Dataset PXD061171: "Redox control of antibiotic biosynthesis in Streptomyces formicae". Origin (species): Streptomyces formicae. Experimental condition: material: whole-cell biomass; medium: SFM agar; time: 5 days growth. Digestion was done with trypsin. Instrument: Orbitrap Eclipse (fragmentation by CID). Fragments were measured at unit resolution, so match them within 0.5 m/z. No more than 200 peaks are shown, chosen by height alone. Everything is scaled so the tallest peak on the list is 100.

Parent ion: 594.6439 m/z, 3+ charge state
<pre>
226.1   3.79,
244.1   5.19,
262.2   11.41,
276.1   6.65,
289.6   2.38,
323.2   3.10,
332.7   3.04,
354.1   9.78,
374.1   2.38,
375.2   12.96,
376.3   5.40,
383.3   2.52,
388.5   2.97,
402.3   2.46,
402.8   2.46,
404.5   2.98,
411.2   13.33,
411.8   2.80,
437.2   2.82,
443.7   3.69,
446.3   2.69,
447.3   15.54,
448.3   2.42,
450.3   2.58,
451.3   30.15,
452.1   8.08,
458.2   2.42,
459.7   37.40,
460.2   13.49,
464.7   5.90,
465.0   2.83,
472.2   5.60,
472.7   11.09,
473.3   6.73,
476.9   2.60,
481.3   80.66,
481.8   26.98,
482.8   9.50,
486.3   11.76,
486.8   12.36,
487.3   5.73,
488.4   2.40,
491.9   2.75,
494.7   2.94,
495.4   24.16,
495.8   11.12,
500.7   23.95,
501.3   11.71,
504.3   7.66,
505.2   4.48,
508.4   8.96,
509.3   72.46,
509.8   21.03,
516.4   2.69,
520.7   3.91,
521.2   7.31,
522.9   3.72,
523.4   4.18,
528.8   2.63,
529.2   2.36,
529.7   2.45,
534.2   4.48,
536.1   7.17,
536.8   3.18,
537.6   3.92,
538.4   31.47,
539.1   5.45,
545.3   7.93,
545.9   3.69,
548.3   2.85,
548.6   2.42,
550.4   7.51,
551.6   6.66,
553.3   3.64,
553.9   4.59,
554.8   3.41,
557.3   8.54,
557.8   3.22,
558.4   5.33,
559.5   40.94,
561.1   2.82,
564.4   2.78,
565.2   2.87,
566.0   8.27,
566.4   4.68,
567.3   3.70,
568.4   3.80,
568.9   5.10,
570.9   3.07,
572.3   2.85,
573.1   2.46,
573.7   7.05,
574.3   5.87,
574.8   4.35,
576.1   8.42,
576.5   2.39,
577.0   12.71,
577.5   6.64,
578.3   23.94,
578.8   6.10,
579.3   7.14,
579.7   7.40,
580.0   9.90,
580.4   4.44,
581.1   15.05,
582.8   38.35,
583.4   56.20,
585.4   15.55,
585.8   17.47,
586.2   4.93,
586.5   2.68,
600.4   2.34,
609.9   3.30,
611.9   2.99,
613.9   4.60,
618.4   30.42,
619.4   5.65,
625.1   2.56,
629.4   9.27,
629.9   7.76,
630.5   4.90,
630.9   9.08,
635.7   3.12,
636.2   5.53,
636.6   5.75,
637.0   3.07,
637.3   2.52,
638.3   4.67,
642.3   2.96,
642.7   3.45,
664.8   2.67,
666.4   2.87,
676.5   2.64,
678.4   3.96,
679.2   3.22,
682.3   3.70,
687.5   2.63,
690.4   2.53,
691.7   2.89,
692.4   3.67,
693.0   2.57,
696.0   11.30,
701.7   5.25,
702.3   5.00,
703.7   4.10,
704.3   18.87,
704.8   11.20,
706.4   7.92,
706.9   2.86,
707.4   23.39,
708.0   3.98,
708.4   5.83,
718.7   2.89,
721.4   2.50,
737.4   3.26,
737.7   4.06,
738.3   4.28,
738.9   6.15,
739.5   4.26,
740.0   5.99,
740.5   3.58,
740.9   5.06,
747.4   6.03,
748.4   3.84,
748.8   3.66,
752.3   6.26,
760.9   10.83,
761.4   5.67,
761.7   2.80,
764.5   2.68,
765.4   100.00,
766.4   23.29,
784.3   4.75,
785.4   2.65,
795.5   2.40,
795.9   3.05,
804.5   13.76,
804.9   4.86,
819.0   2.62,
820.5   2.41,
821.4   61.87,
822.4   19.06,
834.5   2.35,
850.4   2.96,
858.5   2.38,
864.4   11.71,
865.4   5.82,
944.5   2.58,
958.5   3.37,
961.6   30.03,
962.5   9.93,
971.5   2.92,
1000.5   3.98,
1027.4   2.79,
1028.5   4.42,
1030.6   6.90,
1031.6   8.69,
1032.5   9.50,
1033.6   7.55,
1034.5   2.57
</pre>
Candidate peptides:
1. [TMTpro]-AAMENPVFNEISR [near certain, 99%]
Mods: a TMTpro tag on the N-terminus
Chemical formula: C71[13C]7H125N19[15N]2O24S
Intensity explained: 41%
Cleavages seen: 10 of 12
Protein's organism: Streptomyces formicae
Precursor neutral mass: 1780.910 Da
Annotation:
262.2 y2 +SR
375.2 y3 +I
504.3 y4 +E
618.4 y5 +N
765.4 y6 +F
864.4 y7 +V
961.6 y8 +P
481.3 y8(2+)
538.4 y9(2+) +N
447.3 b2 +[TMTpro]-AA
578.3 b3 +M
707.4 b4 +E
821.4 b5 +N
459.7 b6(2+) +P
509.3 b7(2+) +V
582.8 b8(2+) +F
760.9 b11(2+) +NEI
486.3 y4-18
630.9 b9-18(2+)
704.3 b10(2+) or y12(2+)
804.5 b12(2+) or b5-17
448.3 b2 13C
619.4 y5 13C
766.4 y6 13C
822.4 b5 13C
865.4 y7 13C
962.5 y8 13C